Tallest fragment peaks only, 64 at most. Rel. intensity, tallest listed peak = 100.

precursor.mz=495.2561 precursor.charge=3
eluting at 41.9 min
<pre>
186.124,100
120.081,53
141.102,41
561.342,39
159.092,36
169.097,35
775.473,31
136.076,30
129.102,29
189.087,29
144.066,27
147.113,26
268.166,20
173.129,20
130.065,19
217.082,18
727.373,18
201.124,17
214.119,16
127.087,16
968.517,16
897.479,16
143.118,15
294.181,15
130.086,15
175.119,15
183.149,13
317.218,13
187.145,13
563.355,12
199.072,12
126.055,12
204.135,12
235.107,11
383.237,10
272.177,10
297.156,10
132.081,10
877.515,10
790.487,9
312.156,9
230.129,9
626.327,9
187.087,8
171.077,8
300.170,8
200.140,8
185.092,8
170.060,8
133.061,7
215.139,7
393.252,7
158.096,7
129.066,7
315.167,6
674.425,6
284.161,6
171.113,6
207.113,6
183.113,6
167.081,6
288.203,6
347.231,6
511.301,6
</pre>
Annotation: y1 (147.11), y3 (383.24), y4 (511.30), y5 (626.33), y6 (727.37), y8 (897.48), y9 (968.52), b2 (217.08), y1-H2O (129.10), y1-NH3 (130.09), b2-H2O (199.07), b3-H2O (312.16), a2 (189.09), immonium W (159.09)
Top candidate: DTLWAGLTDQHVK, secure, 99%
Molecular formula: C66H102N18O21; Species: Mus musculus; Measured neutral mass: 1482.746 Da; Peptide ends: one end was not made by the enzyme; Order not shown by the fragments: D1-T2, L3-W4, G6-L7, H11-V12

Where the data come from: Sample organism: Mus musculus. Sample conditions: material: kidney mitochondrial membranes; genotype: wild type; health: healthy; time: age 4-5 weeks. Proteins were cut into peptides with trypsin. MS/MS on Q Exactive HF, fragmentation by HCD.